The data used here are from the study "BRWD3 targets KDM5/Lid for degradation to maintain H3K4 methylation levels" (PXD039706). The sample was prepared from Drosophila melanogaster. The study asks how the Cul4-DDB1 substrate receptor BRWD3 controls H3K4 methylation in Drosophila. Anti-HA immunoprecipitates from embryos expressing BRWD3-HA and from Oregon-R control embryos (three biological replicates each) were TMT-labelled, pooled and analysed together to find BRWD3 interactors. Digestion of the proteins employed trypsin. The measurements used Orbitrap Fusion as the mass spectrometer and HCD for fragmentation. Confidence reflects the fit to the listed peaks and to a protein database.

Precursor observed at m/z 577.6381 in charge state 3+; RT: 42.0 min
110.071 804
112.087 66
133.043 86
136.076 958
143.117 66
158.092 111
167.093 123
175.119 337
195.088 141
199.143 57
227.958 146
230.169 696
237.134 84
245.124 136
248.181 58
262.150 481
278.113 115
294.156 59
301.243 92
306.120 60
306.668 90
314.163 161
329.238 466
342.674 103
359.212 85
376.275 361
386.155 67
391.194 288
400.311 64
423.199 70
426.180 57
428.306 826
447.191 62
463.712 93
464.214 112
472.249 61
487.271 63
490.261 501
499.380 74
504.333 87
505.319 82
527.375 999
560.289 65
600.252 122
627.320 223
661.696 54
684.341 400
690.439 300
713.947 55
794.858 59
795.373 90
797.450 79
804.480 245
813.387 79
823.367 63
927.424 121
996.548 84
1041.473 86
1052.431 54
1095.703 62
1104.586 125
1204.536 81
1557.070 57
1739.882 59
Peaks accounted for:
175.12  y1
262.15  y2
391.19  y3
490.26  y4
627.32  y5
314.16  y5^2+
684.34  y6
342.67  y6^2+
813.39  y7
927.42  y8
464.21  y8^2+
1041.47  y9
1204.54  y10
329.24  b1
428.31  b2
527.38  b3
690.44  b4
804.48  b5
1104.59  b8
158.09  y1-NH3
245.12  y2-NH3
472.25  y4-H2O
795.37  y7-H2O
301.24  a1
400.31  a2
499.38  a3
167.09  int GH-CO
195.09  int GH
199.14  int VV
237.13  int HV
278.11  int YN
294.16  int GHV
423.20  int EGHV
110.07  H immonium
112.09  R-NH3 immonium
136.08  Y immonium
230.17  whole tag
Possible sequences:
1) (tmt)-VVVYNNEGHVESR (confidence 0.99)
Mods: a TMT 6/10/11-plex tag on the N-terminus
Molecular formula: C72[13C]4H120N21[15N]O24
Monoisotopic mass: 1729.8950 Da
Bonds covered: 12 of 12
Neutral mass: 1729.892 Da
Stretches of unproven order: none